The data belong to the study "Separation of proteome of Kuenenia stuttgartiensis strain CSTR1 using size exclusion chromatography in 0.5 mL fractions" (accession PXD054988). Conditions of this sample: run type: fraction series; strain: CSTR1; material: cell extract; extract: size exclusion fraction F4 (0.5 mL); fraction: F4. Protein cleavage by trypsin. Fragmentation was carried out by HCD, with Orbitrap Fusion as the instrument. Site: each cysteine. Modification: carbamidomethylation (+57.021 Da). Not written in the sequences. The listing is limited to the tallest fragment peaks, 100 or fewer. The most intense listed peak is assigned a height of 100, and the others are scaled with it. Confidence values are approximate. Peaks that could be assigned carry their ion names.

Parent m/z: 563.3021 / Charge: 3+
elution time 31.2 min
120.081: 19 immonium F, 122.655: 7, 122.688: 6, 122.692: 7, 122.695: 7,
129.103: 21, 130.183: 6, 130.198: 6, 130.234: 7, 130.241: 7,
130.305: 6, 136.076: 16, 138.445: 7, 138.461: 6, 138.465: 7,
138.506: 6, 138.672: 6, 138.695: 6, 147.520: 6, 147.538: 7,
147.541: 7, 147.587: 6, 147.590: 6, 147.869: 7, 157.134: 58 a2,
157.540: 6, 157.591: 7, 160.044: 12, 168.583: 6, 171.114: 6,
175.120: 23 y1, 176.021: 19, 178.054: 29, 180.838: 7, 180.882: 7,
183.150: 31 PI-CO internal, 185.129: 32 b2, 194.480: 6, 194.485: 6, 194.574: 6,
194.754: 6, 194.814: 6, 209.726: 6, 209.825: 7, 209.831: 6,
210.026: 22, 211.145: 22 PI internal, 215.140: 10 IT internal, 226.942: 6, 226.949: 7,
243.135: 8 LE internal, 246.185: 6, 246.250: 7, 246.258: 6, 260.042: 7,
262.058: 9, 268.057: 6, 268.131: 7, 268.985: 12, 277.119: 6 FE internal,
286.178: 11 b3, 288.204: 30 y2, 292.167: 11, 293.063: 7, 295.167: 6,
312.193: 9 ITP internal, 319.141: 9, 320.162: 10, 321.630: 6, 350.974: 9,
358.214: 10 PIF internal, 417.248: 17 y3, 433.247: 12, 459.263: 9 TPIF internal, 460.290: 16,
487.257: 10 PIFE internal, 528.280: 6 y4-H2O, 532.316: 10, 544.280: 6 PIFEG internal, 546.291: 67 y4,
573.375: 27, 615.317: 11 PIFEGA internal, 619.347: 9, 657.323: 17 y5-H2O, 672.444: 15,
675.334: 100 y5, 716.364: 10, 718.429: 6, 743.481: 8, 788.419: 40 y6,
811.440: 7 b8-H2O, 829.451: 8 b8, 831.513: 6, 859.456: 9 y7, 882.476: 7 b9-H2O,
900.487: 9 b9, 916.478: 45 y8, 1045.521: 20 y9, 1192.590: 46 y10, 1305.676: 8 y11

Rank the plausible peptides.
AITPIFEGALEEEIR
How sure: high

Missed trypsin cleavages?
None present.

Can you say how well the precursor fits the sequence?
Computed m/z 563.3016, giving +1.0 ppm error.

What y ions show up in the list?
y1, y2, y3, y4, y5, y6, y7, y8, y9, y10 and y11.

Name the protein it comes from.
DNA-directed RNA polymerase subunit beta (rpoB, Q1Q128, Kuenenia stuttgartiensis), residues 1063 to 1077.